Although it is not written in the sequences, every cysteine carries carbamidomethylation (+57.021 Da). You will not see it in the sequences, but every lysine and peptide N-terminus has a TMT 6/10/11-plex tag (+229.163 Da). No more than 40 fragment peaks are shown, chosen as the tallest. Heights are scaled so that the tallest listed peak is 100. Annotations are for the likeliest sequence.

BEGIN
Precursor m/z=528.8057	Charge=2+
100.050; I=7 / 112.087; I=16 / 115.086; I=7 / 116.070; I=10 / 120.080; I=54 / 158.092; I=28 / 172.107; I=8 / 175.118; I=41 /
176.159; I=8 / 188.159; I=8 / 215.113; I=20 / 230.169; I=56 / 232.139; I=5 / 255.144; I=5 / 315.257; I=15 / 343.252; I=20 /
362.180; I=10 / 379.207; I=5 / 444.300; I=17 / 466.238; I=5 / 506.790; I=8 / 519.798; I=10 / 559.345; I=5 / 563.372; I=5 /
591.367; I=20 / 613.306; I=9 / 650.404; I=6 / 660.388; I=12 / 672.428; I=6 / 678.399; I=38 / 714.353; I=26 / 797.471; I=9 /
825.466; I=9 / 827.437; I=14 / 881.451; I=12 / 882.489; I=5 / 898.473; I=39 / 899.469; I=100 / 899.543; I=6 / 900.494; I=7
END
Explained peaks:
  112.087 R-NH3 immonium
  120.080 F immonium
  158.092 y1-NH3
  175.118 y1
  215.113 y2-NH3
  230.169 cleaved tag
  232.139 y2
  315.257 a1
  343.252 b1
  362.180 y3-NH3
  379.207 y3
  444.300 b2
  466.238 y4
  519.798 prec-H2O^2
  563.372 a3
  591.367 b3
  613.306 y5
  650.404 a4
  660.388 b4-H2O
  678.399 b4
  714.353 y6
  797.471 a5
  825.466 b5
  882.489 b6
Top hit: LTFSFGR
Match probability: 99%
Modifications: only the fixed ones
Chemical formula: C47[13C]4H78N11[15N]O12
Bond coverage: 6 of 6
Neutral mass: 1055.597 Da

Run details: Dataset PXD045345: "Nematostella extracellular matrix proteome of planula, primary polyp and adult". The sample was sourced from Nematostella vectensis. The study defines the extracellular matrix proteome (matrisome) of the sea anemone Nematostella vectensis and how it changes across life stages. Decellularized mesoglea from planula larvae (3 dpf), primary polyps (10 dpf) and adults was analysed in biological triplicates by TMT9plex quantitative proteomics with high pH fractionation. The peptides result from digestion with trypsin. Measurements were performed with Q Exactive as the instrument.